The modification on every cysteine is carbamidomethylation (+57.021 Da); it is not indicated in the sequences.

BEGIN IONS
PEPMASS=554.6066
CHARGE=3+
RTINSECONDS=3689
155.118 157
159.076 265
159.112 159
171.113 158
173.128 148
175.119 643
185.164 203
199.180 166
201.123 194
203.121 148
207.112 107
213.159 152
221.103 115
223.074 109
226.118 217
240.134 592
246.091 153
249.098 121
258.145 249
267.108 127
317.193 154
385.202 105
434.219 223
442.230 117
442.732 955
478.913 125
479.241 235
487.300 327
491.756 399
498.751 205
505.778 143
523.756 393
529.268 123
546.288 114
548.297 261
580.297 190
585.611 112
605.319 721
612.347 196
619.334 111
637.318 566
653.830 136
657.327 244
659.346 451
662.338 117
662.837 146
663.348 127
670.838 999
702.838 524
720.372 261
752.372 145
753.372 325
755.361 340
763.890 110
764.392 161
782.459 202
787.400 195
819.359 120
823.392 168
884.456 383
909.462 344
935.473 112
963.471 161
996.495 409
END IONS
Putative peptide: ASVMNIARPEM(ox)EAAR
Conf.: 99%
Mods: oxidation on M11
Monoisotopic mass: 1660.8025 Da
Error: -2.7 ppm
Cleavages seen: 8 of 14
Protein: Peptidase, M20/M25/M40 family (SPO2597, Q5LQ96)
Species: Ruegeria pomeroyi
Measured neutral mass: 1660.798 Da
Interpreted peaks: 159.076 -> b2; 175.119 -> y1; 240.134 -> b3-H2O; 258.145 -> b3; 317.193 -> y3; 491.756 -> y9-CH4SO++; 523.756 -> y9++; 548.297 -> y10-CH4SO++; 580.297 -> y10++; 605.319 -> y11-CH4SO++; 637.318 -> y11++; 670.838 -> y12-CH4SO++; 702.838 -> y12++; 720.372 -> y13-CH4SO++; 752.372 -> y13++; 819.359 -> y7

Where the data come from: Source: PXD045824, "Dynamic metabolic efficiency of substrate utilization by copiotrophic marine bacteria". Organisms in this study: Alteromonas macleodii and Ruegeria pomeroyi DSS-3. Experimental condition: strain: DSS-3; material: cells; medium: acetate. Protease used: trypsin. Run on Orbitrap Fusion.